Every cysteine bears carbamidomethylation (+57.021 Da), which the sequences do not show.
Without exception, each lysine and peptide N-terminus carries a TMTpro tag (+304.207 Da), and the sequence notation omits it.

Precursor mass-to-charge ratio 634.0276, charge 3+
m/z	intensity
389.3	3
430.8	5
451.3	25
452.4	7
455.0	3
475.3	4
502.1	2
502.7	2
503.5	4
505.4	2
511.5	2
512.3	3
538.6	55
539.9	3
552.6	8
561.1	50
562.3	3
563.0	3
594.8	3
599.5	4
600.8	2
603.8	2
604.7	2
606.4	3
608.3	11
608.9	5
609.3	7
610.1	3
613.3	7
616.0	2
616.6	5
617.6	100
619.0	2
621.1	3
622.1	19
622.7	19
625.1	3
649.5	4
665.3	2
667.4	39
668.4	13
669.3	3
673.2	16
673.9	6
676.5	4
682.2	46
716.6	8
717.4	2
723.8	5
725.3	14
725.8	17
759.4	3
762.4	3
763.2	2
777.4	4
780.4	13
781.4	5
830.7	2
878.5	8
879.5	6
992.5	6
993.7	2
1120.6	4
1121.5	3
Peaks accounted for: y1 (451.3), y3 (667.4), y4 (780.4), b2 (475.3), b4 (676.5), b5 (777.4), b6 (878.5), b7 (992.5), b8 (1120.6), b8++ (561.1), b9++ (617.6), b10++ (682.2), b11++ (725.8), y4-H2O (762.4), b9-H2O++ (608.3), b11-H2O++ (716.6), y1 iso1 (452.4), y3 iso1 (668.4), y4 iso1 (781.4), b8 iso1 (1121.5)
Putative peptide: AVSNTTNQLESK
Confidence in the match: secure, 99%
Monoisotopic mass: 1899.0559 Da
Error: +2.7 ppm
Intensity explained: 59%
Bonds covered: 9 of 11
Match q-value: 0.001

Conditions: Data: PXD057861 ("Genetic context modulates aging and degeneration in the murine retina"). This one is from Mus musculus. Recorded for this sample: material: retina; mixed conditions: nine mouse strains at 4, 12 and 18 months, both sexes, plus pooled carrier channel. Cleavage enzyme: trypsin. Instrument = Orbitrap Eclipse; fragmentation = CID. Low-resolution MS/MS; allow 0.5 m/z on fragment masses.